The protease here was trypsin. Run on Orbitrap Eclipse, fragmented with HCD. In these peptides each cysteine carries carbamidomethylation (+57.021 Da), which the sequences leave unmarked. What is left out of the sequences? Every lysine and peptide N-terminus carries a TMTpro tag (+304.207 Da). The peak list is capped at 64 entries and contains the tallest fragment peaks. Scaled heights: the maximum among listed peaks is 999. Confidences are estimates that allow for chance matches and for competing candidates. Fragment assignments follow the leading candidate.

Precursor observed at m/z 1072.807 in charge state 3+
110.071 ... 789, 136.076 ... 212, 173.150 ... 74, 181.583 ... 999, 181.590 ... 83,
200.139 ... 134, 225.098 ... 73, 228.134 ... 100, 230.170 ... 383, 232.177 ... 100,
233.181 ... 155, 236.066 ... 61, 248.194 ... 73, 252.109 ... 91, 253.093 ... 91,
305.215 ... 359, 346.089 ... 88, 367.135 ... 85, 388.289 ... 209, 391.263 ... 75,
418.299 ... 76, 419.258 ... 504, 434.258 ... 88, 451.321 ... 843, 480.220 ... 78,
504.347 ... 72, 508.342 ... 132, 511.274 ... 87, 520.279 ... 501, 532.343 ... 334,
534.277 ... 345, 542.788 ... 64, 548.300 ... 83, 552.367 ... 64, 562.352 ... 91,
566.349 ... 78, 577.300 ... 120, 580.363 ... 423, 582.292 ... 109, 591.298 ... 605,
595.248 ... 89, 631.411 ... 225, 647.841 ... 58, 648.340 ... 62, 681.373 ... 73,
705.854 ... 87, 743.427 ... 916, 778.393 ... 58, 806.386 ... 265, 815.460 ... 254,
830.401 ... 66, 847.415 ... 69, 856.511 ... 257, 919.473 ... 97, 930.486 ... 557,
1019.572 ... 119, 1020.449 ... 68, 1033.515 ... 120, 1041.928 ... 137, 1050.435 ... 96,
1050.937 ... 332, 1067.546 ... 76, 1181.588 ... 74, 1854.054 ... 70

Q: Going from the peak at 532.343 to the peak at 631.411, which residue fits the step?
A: The peaks are 99.068 apart, matching valine (V) with residue mass 99.068.

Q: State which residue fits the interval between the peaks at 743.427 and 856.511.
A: With a residue mass of 113.084, leucine or isoleucine (L/I) matches the gap of 113.084.

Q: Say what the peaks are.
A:
- y1 +K, 451.321
- y2 +E, 580.363
- y3 +Y, 743.427
- y4 +I, 856.511
- y5 +Y, 1019.572
- b1 +N, 419.258
- b2 +I, 532.343
- b3 +V, 631.411
- y2-H2O, 562.352
- b5-H3PO4, 815.460
- b6-H3PO4, 930.486
- b7-H3PO4, 1067.546
- b7-H3PO4++, 534.277
- b8-H3PO4, 1181.588
- b8-H3PO4++, 591.298
- b9-H3PO4++, 647.841
- b16-H3PO4++, 1050.435
- a1, 391.263
- a2, 504.347
- NI-CO internal, 200.139
- DH-CO internal, 225.098
- NI internal, 228.134
- HN internal, 252.109
- DH internal, 253.093
- DDD internal, 346.089
- DHN internal, 367.135
- DHNI internal, 480.220
- Imm-H, 110.071
- Imm-Y, 136.076
- tag ion, 305.215
- b9-H3PO4++ 13C, 648.340

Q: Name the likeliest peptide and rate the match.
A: NIVS(+79.97)DDHNIDDDDDDDYIYEK
Confidence: 99%

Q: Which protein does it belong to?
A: Uncharacterized protein (PF3D7_0606000, C6KSQ8), residues 784 to 804.

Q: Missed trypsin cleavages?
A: None were missed.

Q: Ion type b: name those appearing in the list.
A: b1, b2 and b3.